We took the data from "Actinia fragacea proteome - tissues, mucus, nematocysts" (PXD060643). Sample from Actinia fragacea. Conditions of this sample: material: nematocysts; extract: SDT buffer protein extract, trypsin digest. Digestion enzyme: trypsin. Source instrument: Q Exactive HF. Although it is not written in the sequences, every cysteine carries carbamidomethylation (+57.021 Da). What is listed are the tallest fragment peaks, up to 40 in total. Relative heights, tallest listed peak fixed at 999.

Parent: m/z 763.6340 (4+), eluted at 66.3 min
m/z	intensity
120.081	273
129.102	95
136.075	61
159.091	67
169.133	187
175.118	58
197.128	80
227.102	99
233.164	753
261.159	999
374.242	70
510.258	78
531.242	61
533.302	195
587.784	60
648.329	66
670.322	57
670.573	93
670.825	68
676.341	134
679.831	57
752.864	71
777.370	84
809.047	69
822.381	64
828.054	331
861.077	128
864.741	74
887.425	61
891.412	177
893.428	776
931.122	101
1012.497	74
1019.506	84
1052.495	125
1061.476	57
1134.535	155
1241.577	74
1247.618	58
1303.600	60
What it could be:
1. LFIPVGPSHGDQWLEQIDKNEDGSITR, confident, 99%
Modified residues: none
Share of listed intensity explained: 86%
Cleavages seen: 15 of 26
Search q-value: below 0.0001
Source protein: Protein-L-isoaspartate(D-aspartate) O-methyltransferase (LOC116289658, A0A6P8HIQ0)
Position in protein: 253-279
Explained peaks: 261.16 b2; 893.43 y24³⁺; 233.16 a2; 828.05 y22³⁺; 120.08 imm(F); 533.30 y5; 169.13 int(PV-CO); 891.41 y8; 1134.54 y10; 861.08 y23³⁺; 1052.50 y18²⁺; 931.12 y25³⁺; 670.57 y24⁴⁺+i; 777.37 y7; 1019.51 y9; 197.13 int(PV); 510.26 y9²⁺; 1241.58 y22²⁺; 752.86 y13²⁺; 374.24 b3; 809.05 y21³⁺; 670.83 y24⁴⁺+2i; 159.09 imm(W); 648.33 y6; 175.12 y1; 1247.62 y11; 670.32 y24⁴⁺; 679.83 y12-NH3²⁺